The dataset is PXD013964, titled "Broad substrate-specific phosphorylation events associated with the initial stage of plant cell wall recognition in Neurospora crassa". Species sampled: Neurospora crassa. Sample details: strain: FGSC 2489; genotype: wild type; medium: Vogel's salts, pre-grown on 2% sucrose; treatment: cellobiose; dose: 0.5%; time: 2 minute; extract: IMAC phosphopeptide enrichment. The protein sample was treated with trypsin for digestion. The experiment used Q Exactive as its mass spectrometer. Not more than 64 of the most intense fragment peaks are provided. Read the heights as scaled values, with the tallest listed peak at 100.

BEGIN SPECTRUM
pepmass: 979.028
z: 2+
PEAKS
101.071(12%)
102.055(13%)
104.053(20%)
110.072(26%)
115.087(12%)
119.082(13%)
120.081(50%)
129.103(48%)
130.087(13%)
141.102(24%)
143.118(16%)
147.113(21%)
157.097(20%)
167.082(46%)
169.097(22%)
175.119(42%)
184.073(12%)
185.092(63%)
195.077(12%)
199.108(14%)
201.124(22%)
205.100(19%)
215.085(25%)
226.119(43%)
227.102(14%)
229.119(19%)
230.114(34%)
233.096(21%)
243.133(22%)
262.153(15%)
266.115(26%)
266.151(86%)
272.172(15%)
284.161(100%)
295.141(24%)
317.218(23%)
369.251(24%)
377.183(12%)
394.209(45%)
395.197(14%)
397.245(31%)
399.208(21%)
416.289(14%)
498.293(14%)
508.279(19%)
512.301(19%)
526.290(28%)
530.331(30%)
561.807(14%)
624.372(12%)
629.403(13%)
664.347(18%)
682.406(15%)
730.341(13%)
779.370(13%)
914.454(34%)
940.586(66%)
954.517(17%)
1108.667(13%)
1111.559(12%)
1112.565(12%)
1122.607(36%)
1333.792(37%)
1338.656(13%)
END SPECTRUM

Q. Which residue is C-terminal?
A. It is lysine (K).

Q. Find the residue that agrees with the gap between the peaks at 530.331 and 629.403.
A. The interval measures 99.072 and matches valine (V), residue mass 99.068.

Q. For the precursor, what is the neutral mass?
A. By the relation M = (m/z − 1.00728) × 2, M is 1956.041 Da.

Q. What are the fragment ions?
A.
m/z 147.113: y1 +K
m/z 317.218: y3 +GL
m/z 416.289: y4 +V
m/z 530.331: y5 +N
m/z 629.403: y6 +V
m/z 940.586: y9 +PTL
m/z 185.092: b2 +PS
m/z 284.161: b3 +V
m/z 397.245: b4 +L
m/z 526.290: b5 +E
m/z 129.103: y1-H2O
m/z 130.087: y1-NH3
m/z 1108.667: y11-H3PO4
m/z 1333.792: y13-H3PO4
m/z 167.082: b2-H2O
m/z 266.151: b3-H2O
m/z 508.279: b5-H2O
m/z 157.097: a2
m/z 369.251: a4
m/z 498.293: a5
m/z 624.372: PTLVNV internal
m/z 101.071: imm(Q)
m/z 102.055: imm(E)

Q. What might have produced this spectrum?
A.
- PSVLEPQS(ph)VPTLVNVGLK, 99%

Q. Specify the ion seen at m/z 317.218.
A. m/z: 317.218 | Ion: y3 | Description: the last 3 residues (GLK), charge 1+

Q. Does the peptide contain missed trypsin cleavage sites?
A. No missed cleavages.

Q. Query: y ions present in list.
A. y1, y3, y4, y5, y6 and y9.

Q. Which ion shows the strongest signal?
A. That's b3 at m/z 284.161, in other words the first 3 residues (PSV), charge 1+.